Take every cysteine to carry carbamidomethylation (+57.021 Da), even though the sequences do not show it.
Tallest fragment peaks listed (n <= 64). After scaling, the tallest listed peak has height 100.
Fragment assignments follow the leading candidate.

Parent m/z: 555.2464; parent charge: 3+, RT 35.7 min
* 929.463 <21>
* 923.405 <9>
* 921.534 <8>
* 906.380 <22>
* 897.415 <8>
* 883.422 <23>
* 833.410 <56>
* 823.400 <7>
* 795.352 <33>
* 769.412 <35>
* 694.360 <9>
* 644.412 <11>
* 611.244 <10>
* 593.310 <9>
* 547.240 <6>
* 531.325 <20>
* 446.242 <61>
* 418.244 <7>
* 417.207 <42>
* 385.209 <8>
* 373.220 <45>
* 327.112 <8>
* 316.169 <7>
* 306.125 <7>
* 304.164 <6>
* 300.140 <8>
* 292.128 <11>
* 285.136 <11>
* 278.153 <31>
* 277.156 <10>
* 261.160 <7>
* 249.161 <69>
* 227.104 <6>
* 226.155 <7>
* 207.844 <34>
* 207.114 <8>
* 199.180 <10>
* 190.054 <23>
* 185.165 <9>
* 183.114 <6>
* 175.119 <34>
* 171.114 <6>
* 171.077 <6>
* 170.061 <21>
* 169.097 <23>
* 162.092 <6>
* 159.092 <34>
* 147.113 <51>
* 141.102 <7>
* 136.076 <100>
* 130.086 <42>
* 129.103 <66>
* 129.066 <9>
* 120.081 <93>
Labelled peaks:
120.081  Imm-F
129.103  y1-H2O
130.086  y1-NH3
147.113  y1
190.054  b1
278.153  y2
300.140  internal-PAM
306.125  b4^2
327.112  b2
446.242  y4
547.240  b4-CH4SO
593.310  y5
611.244  b4
694.360  y6
823.400  y7
906.380  b7-CH4SO
Putative peptide: [Acetyl]-M[Oxidation]HFHETETFPAMK [90%]
Modified residues: acetylation on the N-terminus and oxidation on M1
Elemental formula: C74H106N18O22S2
Precursor mass error: +0.2 ppm
Matched intensity: 37%
Neutral mass: 1662.717 Da

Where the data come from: The sample is from Homo sapiens. The peptides result from digestion with trypsin. Instrument and fragmentation method: Q Exactive HF, HCD.